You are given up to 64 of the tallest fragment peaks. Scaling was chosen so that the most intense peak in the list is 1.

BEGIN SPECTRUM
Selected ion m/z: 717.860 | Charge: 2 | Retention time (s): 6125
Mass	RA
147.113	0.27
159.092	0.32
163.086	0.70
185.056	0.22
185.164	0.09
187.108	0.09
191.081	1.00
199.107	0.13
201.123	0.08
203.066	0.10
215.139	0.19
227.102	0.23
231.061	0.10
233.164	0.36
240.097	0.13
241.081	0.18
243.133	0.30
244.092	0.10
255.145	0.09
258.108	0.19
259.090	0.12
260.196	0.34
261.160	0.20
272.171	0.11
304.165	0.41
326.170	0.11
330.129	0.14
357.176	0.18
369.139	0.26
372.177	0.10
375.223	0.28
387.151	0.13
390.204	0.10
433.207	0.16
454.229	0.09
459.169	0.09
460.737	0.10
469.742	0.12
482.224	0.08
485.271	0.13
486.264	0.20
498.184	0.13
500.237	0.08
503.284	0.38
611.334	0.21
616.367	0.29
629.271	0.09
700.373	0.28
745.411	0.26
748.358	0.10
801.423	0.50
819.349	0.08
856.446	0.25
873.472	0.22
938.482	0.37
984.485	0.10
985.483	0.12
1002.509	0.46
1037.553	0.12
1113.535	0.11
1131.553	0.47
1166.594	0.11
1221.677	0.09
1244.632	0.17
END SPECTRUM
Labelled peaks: y1 147.113 | a1 163.086 | b1 191.081 | int. LE-CO 215.139 | int. EQ-H2O 240.097 | int. EE-H2O 241.081 | int. LE 243.133 | int. QD 244.092 | int. EQ 258.108 | int. EE 259.090 | y2 260.196 | b2 304.165 | int. IQD 357.176 | int. EEQ-H2O 369.139 | int. LEE 372.177 | y3 375.223 | int. EEQ 387.151 | b3 433.207 | y4-H2O 485.271 | int. LEEQ 500.237 | y4 503.284 | y5 616.367 | y6 745.411 | b6 819.349 | y7-NH3 856.446 | y7 873.472 | y8-NH3 985.483 | y8 1002.509 | y9-H2O 1113.535 | y9 1131.553 | y10 1244.632
Sequence: [+43.0058]-FLEEQEIQDLK
Estimated probability: 0.90
Competing matches: none
Theoretical neutral mass: 1433.7038 Da
Explained intensity: 61%
Backbone bonds with an ion: 10 of 10
Protein: 6-phosphofructo-2-kinase/fructose-2,6-bisphosphatase 2 (Pfkfb2, Q9JJH5)
Residues: 291-301
Precursor neutral mass: 1433.705 Da
Stretches of unproven order: none

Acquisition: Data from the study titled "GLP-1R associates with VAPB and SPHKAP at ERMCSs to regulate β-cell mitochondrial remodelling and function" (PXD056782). Sample origin: Rattus norvegicus. The study asks how the activated GLP-1 receptor in pancreatic beta cells links to mitochondrial remodelling. Anti-FLAG co-immunoprecipitates from rat INS-1 832/3 cells stably expressing SNAP/FLAG-tagged human GLP-1R were analysed by label-free LC-MS/MS to define receptor interactors under vehicle versus brief agonist stimulation. Recorded for this sample: material: beta cell line (insulinoma cells); extract: anti-FLAG co-immunoprecipitate, on-bead tryptic digest. Protease for the digest: trypsin. The spectra come from Q Exactive, and fragmentation was by HCD.